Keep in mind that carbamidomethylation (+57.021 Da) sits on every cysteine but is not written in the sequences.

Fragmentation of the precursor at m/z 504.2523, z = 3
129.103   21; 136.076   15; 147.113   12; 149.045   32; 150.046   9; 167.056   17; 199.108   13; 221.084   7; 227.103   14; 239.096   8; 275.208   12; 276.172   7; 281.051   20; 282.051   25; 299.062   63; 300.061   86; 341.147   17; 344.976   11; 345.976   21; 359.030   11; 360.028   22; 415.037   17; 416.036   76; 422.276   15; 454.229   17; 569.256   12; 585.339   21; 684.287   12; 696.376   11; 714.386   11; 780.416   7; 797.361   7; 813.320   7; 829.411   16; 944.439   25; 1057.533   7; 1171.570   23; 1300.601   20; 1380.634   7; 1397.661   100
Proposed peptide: LPNEISTM(+15.99)VDTFK (probable, 90%)
Formula: C66H107N15O23S
Calculated monoisotopic mass: 1509.7385 Da
Error: -2.3 ppm
Share of listed intensity explained: 27%
Organism: Trichoplusia ni
Order not fixed by the main ion series: N3-E4, S6-F12
Peaks accounted for:
- 129.103: y1-H2O
- 147.113: y1
- 276.172: y2-H2O
- 341.147: int(PNE)
- 454.229: b4
- 944.439: y8
- 1057.533: y9
- 1300.601: y11
- 1380.634: y12-NH3
- 1397.661: y12

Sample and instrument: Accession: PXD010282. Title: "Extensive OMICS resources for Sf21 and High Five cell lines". Species listed for the study: Spodoptera frugiperda and Trichoplusia ni. The protein sample was treated with trypsin for digestion. Fragment peaks have been charge-reduced to 1+ wherever their charge could be determined.